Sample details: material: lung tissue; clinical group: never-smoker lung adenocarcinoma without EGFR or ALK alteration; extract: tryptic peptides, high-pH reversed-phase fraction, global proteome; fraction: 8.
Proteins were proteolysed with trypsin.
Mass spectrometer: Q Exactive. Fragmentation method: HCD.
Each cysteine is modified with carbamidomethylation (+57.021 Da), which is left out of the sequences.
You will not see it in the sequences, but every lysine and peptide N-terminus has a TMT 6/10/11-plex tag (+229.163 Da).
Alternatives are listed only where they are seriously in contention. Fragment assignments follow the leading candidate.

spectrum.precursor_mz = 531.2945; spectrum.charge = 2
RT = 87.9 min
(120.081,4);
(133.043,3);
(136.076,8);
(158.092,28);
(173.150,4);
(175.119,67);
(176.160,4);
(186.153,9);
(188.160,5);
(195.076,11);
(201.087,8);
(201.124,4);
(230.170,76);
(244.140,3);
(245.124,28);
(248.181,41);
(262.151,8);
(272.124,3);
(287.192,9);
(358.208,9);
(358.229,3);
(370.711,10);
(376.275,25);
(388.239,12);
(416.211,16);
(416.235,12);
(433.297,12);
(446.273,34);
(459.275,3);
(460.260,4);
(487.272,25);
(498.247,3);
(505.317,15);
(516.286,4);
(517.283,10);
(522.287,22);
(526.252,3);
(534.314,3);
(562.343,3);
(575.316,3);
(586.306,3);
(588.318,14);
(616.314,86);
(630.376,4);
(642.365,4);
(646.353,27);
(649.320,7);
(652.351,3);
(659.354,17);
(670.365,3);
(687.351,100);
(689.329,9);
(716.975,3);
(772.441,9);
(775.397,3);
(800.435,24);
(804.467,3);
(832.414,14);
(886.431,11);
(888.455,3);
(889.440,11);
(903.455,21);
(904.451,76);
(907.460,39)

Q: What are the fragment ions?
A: y1 at 175.119, y2 at 262.151, y4 at 446.273, y5 at 575.316, y6 at 646.353, y7 at 775.397, b1 at 287.192, b2 at 416.235, b3 at 487.272, b4 at 616.314, b5 at 687.351, b6 at 800.435, y1-NH3 at 158.092, y2-H2O at 244.140, y2-NH3 at 245.124, y3-NH3 at 358.208, a2 at 388.239, a3 at 459.275, a4 at 588.318, a5 at 659.354, a6 at 772.441, precursor-H2O++ at 522.287, internal-EA at 201.087, internal-LS at 201.124, internal-AEA at 272.124, cleaved tag at 230.170

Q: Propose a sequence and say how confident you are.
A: GEAEALSR, probability 0.99

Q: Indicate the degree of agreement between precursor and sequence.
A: Since the calculated m/z is 531.2931, the error works out to +2.7 ppm.

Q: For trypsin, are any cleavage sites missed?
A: It has none.

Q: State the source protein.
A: Partner of Y14 and mago (PYM1, Q9BRP8), residues 104 to 111.